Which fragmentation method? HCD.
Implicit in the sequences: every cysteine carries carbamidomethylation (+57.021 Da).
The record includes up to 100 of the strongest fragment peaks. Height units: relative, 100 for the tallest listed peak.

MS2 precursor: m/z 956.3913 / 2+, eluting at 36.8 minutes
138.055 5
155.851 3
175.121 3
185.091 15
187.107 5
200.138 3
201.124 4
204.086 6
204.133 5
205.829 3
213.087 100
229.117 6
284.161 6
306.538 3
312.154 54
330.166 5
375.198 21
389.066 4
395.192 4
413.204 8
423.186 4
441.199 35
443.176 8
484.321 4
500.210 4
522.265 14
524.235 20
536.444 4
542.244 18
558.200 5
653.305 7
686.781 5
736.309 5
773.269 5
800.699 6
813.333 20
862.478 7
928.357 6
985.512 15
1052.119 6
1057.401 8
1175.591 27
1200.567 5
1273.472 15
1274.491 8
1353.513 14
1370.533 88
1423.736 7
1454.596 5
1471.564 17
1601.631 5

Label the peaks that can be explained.
ion	m/z
y2 +GK	204.133
y4 +GN	375.198
y5 +F	522.265
y6 +M	653.305
y7 +C	813.333
y8 +D	928.357
y9 +E	1057.401
y11 +SE	1273.472
y12 +P	1370.533
y13 +T	1471.564
b2 +PD	213.087
b3 +V	312.154
b4 +E	441.199
b5 +T	542.244
y2-NH3	187.107
y12-NH3	1353.513
b4-H2O	423.186
b5-H2O	524.235
a2	185.091
a3	284.161
a4	413.204
int. VE-CO	201.124
int. VE	229.117
int. VET	330.166
int. PSEE	443.176
int. PSEED	558.200

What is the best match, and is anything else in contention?
PDVETPSEEDCMFGNGK, 99%

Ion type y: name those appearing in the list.
y2, y4, y5, y6, y7, y8, y9, y11, y12 and y13.

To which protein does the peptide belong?
Plasminogen (PLG, P00747), residues 471 to 487.

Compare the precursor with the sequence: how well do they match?
Error in ppm: +0.9 (calculated m/z 956.3904).

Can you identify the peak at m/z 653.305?
The peak at m/z 653.305 is assigned to y6, which represents the last 6 residues (MFGNGK), charge 1+.